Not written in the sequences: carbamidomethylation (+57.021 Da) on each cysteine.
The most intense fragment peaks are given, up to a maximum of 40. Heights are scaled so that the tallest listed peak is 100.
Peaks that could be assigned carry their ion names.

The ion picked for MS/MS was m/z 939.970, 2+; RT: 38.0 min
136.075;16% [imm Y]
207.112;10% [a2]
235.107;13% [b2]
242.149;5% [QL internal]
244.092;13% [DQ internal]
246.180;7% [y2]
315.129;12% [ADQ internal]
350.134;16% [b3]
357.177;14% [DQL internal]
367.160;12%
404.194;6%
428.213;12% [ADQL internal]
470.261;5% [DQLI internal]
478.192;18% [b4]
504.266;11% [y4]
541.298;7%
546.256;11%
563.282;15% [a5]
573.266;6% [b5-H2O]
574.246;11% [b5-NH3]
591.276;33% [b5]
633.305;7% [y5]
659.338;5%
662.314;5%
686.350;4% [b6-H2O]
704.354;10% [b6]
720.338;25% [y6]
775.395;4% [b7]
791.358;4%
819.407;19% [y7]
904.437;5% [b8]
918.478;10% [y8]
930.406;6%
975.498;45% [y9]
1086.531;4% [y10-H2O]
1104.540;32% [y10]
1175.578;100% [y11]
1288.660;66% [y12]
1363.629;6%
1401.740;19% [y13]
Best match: YADQLIAEGVVSEEEVK
Chance of being right: 99%
Mods: none; Elemental formula: C82H131N19O31; Matched intensity: 90%; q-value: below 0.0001; Observed mass: 1877.925 Da; Order taken from the database: Y1-A2, V16-K17

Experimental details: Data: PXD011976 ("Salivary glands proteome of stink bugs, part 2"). Source organism: Nezara viridula. Sample details: material: salivary glands; sex and stage: mature female; extract: soluble protein extract, trypsin digest. Proteins were proteolysed with trypsin. Instrument = Q Exactive Plus.